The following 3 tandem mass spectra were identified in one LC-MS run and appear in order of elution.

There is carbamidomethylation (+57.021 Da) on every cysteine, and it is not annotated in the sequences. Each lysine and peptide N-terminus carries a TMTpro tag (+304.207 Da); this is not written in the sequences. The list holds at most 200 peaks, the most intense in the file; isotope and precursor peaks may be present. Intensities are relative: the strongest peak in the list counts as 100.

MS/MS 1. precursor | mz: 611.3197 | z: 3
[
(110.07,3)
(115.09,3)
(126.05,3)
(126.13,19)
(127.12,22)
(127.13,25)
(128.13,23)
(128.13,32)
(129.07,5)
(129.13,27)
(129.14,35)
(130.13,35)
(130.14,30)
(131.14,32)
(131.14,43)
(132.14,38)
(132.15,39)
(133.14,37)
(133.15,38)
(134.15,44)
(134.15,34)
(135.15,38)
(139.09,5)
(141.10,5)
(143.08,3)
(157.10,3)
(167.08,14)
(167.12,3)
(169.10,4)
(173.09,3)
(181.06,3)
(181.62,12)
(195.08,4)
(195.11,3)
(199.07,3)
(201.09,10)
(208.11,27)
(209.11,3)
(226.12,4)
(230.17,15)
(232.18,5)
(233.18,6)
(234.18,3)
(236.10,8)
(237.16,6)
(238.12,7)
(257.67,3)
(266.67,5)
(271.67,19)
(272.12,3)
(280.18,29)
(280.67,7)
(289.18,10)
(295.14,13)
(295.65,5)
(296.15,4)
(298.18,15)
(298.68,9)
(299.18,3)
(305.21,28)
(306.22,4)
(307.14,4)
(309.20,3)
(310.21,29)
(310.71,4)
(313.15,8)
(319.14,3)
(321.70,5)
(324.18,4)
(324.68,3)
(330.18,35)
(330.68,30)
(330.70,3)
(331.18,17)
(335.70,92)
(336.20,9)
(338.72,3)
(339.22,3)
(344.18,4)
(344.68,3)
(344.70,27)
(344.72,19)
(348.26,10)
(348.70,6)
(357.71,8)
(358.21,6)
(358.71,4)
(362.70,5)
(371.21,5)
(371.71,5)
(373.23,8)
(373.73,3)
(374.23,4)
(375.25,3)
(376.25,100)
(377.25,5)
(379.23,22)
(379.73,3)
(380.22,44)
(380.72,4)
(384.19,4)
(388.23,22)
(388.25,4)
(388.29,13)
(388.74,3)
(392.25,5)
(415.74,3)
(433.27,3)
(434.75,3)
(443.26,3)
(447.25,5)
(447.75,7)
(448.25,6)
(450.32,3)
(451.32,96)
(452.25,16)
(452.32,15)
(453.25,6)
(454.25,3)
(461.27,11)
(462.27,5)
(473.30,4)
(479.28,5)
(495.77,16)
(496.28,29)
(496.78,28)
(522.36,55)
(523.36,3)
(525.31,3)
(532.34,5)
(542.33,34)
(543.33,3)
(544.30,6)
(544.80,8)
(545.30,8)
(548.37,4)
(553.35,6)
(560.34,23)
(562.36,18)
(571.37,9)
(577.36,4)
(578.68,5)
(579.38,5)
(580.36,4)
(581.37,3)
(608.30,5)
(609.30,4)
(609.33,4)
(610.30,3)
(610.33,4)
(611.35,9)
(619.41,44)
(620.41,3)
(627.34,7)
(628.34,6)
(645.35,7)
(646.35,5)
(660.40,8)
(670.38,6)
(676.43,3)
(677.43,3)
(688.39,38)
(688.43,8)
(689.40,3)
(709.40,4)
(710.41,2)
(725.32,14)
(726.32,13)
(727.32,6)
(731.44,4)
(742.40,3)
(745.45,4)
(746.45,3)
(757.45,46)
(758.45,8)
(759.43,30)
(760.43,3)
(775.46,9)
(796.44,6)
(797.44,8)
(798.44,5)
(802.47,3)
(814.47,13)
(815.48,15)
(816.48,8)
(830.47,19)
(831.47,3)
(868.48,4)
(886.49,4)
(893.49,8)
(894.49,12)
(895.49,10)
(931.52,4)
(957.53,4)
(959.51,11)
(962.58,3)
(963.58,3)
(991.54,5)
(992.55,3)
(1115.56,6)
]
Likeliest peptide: APSQAAESS[Phospho]PAK
Chance of being right: 0.95
Alternatives: none found
Precursor error: -0.1 ppm
Organism: Homo sapiens
Ion assignments: 126.13 reporter, 127.12 reporter, 127.13 reporter, 128.13 reporter, 128.13 reporter, 129.13 reporter, 129.14 reporter, 130.13 reporter, 130.14 reporter, 131.14 reporter, 131.14 reporter, 132.14 reporter, 132.15 reporter, 133.14 reporter, 133.15 reporter, 134.15 reporter, 134.15 reporter, 135.15 reporter, 272.12 int(AAE), 295.14 int(PSQ-H2O), 305.21 whole tag, 306.22 whole tag isotope, 310.21 y3²⁺, 310.71 y3²⁺ isotope, 313.15 int(PSQ), 344.72 y4-H3PO4²⁺, 348.26 a1, 376.25 b1, 377.25 b1 isotope, 384.19 int(PSQA), 388.23 y5-H3PO4²⁺, 388.74 y5-H3PO4²⁺ isotope, 451.32 y1, 452.32 y1 isotope, 473.30 b2, 522.36 y2, 523.36 y2 isotope, 532.34 a3, 542.33 b3-H2O, 543.33 b3-H2O isotope, 560.34 b3, 619.41 y3, 620.41 y3 isotope, 660.40 a4, 670.38 b4-H2O, 688.39 b4, 688.43 y4-H3PO4, 689.40 b4 isotope, 731.44 a5, 742.40 b5-NH3, 759.43 b5, 760.43 b5 isotope, 775.46 y5-H3PO4, 802.47 a6, 830.47 b6, 831.47 b6 isotope, 931.52 a7, 959.51 b7, 1115.56 b9-H3PO4

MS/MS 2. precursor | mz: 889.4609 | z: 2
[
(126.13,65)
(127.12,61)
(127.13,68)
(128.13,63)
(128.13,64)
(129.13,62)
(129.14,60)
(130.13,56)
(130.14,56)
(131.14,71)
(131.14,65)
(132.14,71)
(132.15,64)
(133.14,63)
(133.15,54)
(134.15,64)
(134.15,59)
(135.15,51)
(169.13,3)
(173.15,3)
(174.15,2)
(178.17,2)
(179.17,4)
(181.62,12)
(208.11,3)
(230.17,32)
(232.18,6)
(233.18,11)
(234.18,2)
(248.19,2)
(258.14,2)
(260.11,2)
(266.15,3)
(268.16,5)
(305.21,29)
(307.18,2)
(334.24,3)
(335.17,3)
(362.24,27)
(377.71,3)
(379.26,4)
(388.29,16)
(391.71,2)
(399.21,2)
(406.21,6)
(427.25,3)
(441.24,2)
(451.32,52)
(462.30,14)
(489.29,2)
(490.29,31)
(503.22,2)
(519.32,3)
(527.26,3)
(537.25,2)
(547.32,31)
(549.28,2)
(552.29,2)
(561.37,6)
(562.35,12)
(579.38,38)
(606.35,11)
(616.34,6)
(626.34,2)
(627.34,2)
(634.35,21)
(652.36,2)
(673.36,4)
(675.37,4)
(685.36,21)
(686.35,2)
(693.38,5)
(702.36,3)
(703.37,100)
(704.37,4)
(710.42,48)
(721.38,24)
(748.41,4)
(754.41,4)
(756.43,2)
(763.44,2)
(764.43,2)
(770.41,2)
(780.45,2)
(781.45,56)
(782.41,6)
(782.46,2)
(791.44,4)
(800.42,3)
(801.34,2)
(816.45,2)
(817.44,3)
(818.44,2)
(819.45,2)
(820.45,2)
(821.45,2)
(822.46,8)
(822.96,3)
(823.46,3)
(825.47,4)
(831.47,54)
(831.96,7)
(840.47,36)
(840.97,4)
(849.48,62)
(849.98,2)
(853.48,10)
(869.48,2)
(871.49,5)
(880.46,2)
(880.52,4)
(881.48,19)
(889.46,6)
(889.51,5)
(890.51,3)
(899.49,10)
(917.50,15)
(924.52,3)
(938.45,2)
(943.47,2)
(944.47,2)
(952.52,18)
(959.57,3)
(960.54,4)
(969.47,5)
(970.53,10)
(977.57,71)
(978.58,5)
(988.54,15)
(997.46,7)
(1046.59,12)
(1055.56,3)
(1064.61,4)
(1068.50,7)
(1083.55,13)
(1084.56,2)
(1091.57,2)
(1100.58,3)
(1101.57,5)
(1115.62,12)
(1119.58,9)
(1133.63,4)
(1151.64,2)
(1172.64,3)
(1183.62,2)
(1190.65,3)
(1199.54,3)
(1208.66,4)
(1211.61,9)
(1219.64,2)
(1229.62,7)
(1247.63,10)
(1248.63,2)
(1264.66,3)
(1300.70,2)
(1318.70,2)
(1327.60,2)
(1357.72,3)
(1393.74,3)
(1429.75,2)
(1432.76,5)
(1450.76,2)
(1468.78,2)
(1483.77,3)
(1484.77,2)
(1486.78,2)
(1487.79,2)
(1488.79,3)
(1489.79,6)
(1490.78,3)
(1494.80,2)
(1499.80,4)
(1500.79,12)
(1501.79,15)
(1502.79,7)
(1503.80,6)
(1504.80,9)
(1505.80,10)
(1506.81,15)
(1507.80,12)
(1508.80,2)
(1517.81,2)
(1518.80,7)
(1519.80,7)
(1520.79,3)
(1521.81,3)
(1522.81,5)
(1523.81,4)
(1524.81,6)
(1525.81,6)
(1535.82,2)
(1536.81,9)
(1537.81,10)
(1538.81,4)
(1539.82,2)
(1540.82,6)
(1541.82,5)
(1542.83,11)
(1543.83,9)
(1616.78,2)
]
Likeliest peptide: GQGSS[Phospho]PVAMQK
Chance of being right: 0.98
Alternatives: none found
Precursor error: -1.0 ppm
Organism: Homo sapiens
Ion assignments: 126.13 reporter, 127.12 reporter, 127.13 reporter, 128.13 reporter, 128.13 reporter, 129.13 reporter, 129.14 reporter, 130.13 reporter, 130.14 reporter, 131.14 reporter, 131.14 reporter, 132.14 reporter, 132.15 reporter, 133.14 reporter, 133.15 reporter, 134.15 reporter, 134.15 reporter, 135.15 reporter, 260.11 int(MQ), 268.16 int(PVA), 305.21 whole tag, 334.24 a1, 362.24 b1, 399.21 int(PVAM), 451.32 y1, 462.30 a2, 489.29 y6²⁺, 490.29 b2, 519.32 a3, 527.26 int(PVAMQ), 547.32 b3, 561.37 y2-H2O, 562.35 y2-NH3, 579.38 y2, 606.35 a4, 616.34 b4-H2O, 634.35 b4, 693.38 y3-NH3, 703.37 b5-H3PO4, 704.37 b5-H3PO4 isotope, 710.42 y3, 763.44 y4-H2O, 764.43 y4-NH3, 781.45 y4, 782.46 y4 isotope, 800.42 b6-H3PO4, 801.34 b5, 840.47 precursor-H3PO4²⁺, 840.97 precursor-H3PO4²⁺ isotope, 880.46 precursor-H2O²⁺, 880.52 y5, 889.46 precursor²⁺, 899.49 b7-H3PO4, 960.54 y6-NH3, 969.47 a7, 970.53 b8-H3PO4, 977.57 y6, 978.58 y6 isotope, 997.46 b7, 1046.59 y7-H3PO4, 1068.50 b8, 1101.57 b9-H3PO4, 1133.63 y8-H3PO4, 1190.65 y9-H3PO4, 1199.54 b9, 1229.62 b10-H3PO4, 1318.70 y10-H3PO4, 1327.60 b10

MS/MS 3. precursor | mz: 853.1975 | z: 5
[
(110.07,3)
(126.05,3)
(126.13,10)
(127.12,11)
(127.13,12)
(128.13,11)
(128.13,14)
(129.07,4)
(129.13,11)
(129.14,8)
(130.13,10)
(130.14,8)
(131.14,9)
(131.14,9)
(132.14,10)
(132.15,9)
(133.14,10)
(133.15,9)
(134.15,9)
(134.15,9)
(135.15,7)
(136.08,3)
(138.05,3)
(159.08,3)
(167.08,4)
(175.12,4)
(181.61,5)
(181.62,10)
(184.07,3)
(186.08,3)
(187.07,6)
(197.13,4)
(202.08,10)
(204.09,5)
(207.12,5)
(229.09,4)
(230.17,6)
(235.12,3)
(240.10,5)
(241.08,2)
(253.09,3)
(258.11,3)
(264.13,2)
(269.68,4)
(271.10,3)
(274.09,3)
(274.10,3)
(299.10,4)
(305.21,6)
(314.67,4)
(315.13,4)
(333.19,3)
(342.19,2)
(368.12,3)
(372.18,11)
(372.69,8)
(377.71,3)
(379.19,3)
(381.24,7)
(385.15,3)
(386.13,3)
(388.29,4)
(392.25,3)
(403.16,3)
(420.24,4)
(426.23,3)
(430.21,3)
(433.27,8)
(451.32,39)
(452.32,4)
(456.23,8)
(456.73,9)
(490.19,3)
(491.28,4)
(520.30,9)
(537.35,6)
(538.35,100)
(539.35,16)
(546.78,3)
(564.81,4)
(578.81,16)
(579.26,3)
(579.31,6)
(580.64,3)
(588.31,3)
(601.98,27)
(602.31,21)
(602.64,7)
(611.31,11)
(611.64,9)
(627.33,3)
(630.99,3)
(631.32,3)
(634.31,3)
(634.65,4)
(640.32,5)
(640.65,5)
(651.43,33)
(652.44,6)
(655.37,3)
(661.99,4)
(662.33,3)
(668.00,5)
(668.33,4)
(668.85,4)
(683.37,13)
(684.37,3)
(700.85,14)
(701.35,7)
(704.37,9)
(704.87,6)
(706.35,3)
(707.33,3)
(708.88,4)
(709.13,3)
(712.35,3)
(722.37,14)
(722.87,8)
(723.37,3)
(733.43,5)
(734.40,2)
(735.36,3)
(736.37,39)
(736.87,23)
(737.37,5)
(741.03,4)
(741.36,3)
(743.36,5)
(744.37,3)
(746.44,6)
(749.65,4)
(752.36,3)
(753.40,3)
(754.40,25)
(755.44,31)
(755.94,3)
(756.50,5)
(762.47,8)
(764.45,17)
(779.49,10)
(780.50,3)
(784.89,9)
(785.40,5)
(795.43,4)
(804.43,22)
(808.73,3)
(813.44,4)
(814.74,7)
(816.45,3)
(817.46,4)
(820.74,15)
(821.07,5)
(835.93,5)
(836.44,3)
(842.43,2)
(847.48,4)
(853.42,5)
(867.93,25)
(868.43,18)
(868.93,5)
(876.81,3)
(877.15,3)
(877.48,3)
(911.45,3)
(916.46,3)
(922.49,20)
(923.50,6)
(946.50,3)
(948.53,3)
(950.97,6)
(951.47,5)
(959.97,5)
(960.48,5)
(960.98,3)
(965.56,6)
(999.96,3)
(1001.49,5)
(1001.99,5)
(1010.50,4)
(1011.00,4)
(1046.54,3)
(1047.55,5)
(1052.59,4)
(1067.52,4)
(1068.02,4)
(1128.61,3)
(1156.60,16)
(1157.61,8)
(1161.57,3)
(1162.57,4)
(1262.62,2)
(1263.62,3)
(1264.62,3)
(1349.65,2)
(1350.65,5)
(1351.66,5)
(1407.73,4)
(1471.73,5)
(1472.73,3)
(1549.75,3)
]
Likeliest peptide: QSYAPAPHPM[Oxidation]APPS[Phospho]PSTNSSSNNSSNNSSGEQLSK
Chance of being right: 0.98
Alternatives: none found
Precursor error: -0.1 ppm
Organism: Homo sapiens
Ion assignments: 110.07 immonium H, 126.13 reporter, 127.12 reporter, 127.13 reporter, 128.13 reporter, 128.13 reporter, 129.13 reporter, 129.14 reporter, 130.13 reporter, 130.14 reporter, 131.14 reporter, 131.14 reporter, 132.14 reporter, 132.15 reporter, 133.14 reporter, 133.15 reporter, 134.15 reporter, 134.15 reporter, 135.15 reporter, 136.08 immonium Y, 159.08 int(GE-CO), 184.07 int(NS-H2O), 187.07 int(GE), 202.08 int(NS), 207.12 int(PH-CO), 229.09 int(NN), 235.12 int(PH), 240.10 int(EQ-H2O), 258.11 int(EQ), 269.68 y2²⁺, 274.10 int(SGE), 305.21 whole tag, 315.13 int(GEQ), 381.24 y4-H2O²⁺, 403.16 int(SSNN), 433.27 b1, 451.32 y1, 452.32 y1 isotope, 520.30 b2, 538.35 y2, 539.35 y2 isotope, 578.81 b8²⁺, 579.31 b8²⁺ isotope, 627.33 b9²⁺, 651.43 y3, 652.44 y3 isotope, 655.37 a3, 683.37 b3, 684.37 b3 isotope, 700.85 b10²⁺, 701.35 b10²⁺ isotope, 736.37 b11²⁺, 736.87 b11²⁺ isotope, 737.37 b11²⁺ 2nd isotope, 754.40 b4, 762.47 y4-NH3, 779.49 y4, 780.50 y4 isotope, 784.89 b12²⁺, 785.40 b12²⁺ isotope, 867.93 b14-H3PO4²⁺, 868.43 b14-H3PO4²⁺ isotope, 868.93 b14-H3PO4²⁺ 2nd isotope, 916.46 b15-H3PO4²⁺, 922.49 b6, 923.50 b6 isotope, 948.53 y6-NH3, 959.97 b16-H3PO4²⁺, 960.48 b16-H3PO4²⁺ isotope, 960.98 b16-H3PO4²⁺ 2nd isotope, 965.56 y6, 999.96 b16-H2O²⁺, 1010.50 b17-H3PO4²⁺, 1011.00 b17-H3PO4²⁺ isotope, 1052.59 y7, 1067.52 b18-H3PO4²⁺, 1068.02 b18-H3PO4²⁺ isotope, 1128.61 a8, 1156.60 b8, 1157.61 b8 isotope, 1407.73 b11-CH4SO, 1471.73 b11, 1472.73 b11 isotope

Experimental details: The analysed material came from Homo sapiens. Digestion protease: trypsin. Instrument: Orbitrap Eclipse; fragmentation: HCD.